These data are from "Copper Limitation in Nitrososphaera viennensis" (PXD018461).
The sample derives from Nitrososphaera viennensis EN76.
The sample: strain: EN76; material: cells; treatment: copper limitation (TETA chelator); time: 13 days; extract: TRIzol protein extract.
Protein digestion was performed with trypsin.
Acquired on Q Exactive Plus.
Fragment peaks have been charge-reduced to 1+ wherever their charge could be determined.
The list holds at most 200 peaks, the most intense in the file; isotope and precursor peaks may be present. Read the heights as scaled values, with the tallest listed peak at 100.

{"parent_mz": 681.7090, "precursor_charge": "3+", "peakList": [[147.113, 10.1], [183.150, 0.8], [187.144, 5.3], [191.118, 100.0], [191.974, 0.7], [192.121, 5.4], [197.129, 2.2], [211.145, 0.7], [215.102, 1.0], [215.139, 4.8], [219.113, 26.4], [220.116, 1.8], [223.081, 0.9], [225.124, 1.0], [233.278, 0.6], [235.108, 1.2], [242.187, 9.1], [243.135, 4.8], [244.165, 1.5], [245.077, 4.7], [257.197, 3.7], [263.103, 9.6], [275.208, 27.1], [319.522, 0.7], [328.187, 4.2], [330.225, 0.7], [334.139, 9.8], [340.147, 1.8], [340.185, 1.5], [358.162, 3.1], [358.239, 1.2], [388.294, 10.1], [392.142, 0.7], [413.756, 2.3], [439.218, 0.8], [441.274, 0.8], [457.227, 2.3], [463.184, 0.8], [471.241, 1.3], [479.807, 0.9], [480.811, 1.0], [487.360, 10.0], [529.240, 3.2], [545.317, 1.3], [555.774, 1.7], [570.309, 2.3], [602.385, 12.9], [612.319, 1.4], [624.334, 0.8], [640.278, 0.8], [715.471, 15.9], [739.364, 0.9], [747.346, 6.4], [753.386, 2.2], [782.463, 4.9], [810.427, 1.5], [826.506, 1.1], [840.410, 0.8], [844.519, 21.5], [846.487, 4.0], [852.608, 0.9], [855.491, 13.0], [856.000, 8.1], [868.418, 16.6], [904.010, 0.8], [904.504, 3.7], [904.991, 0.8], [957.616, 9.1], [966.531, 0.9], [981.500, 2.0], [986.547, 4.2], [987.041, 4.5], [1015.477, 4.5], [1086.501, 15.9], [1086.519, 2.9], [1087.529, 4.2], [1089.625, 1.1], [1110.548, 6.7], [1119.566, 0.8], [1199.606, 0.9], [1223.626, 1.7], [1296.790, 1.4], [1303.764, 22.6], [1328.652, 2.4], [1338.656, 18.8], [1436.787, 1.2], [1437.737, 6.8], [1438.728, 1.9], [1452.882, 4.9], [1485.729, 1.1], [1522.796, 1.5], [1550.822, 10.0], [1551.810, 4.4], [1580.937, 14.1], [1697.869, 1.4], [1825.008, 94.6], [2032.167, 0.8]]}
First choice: AFDEQRPLEIEIDVIKK (prob. 99%)
Modified residues: none; Elemental formula: C92H151N23O29; Matched intensity: 75%; Protein match: Exosome complex component Rrp42 (ecx2, A0A060HBQ2); Organism: Nitrososphaera viennensis; Measured neutral mass: 2042.105 Da
Fragment matches: 191.118 [a2], 1825.008 [y15], 275.208 [y2], 219.113 [b2], 844.519 [y7], 715.471 [y6], 1580.937 [y13], 855.491 [y14++], 602.385 [y5], 147.113 [y1], 388.294 [y3], 487.360 [y4], 334.139 [b3], 263.103 [internal FD], 242.187 [internal IK], 856.000 [y14++ 13C], 747.346 [b6], 192.121 [a2 13C], 1452.882 [y12], 782.463 [y13-NH3++], 215.139 [internal LE-CO], 243.135 [internal LE], 245.077 [internal DE], 987.041 [y16++ 13C], 986.547 [y16++], 328.187 [internal IDV], 846.487 [y14-H2O++], 904.504 [y15-NH3++], 257.197 [y2-H2O], 529.240 [internal DEQR], 358.162 [internal EID], 1086.519 [b9], 1328.652 [b11], 413.756 [y7-H2O++], 457.227 [internal EIDV], 220.116 [b2 13C], 340.147 [internal EID-H2O], 340.185 [internal PLE], 1296.790 [y11], 358.239 [y6++], 235.108 [internal FD-CO], 826.506 [y7-H2O], 215.102 [internal DV], 225.124 [internal LE-H2O], 1199.606 [b10], 463.184 [b4], 904.010 [y15-H2O++], 441.274 [internal IDVI], 183.150 [internal PL-CO], 211.145 [internal PL], 392.142 [internal FDE]